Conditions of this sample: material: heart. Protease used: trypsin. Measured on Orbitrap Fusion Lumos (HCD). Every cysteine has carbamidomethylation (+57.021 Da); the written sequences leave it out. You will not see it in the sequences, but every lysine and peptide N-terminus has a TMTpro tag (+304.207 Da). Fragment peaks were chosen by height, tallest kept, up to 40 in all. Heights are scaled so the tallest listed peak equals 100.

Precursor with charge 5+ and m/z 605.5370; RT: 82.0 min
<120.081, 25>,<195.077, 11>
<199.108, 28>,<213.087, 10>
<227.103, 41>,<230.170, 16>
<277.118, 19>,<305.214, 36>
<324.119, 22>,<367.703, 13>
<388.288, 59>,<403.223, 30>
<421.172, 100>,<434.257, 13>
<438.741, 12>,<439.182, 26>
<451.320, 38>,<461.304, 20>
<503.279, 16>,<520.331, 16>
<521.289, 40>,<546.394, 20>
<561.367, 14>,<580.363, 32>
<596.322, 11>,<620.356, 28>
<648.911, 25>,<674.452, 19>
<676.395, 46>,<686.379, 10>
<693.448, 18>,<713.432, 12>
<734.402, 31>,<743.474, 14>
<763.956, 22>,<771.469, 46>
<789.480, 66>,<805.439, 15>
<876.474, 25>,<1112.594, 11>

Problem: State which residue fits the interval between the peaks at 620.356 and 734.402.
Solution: The gap equals 114.046 and corresponds to asparagine (N), which has a residue mass of 114.043.

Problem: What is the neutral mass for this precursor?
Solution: 3022.649 Da; that is (m/z − 1.00728) times 5.

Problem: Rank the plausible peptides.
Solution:
#1 ESVNAAFEMTLTEGNKLEK | 99%

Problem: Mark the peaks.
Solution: 120.081 (imm. F), 305.214 (whole tag), 434.257 (b1), 451.320 (y1), 503.279 (b2-H2O), 521.289 (b2), 580.363 (y2), 620.356 (b3), 648.911 (y6(2+)), 693.448 (y3), 713.432 (y7(2+)), 734.402 (b4), 763.956 (y8(2+)), 789.480 (internal-NKLE), 805.439 (b5), 876.474 (b6)

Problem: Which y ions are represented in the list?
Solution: y1, y2, y3, y6, y7 and y8.

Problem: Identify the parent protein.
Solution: Enoyl-CoA hydratase, mitochondrial (Echs1, Q8BH95), residues 242 to 260.

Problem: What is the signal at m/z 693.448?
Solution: It is y3 at m/z 693.448: the last 3 residues (LEK), charge 1+.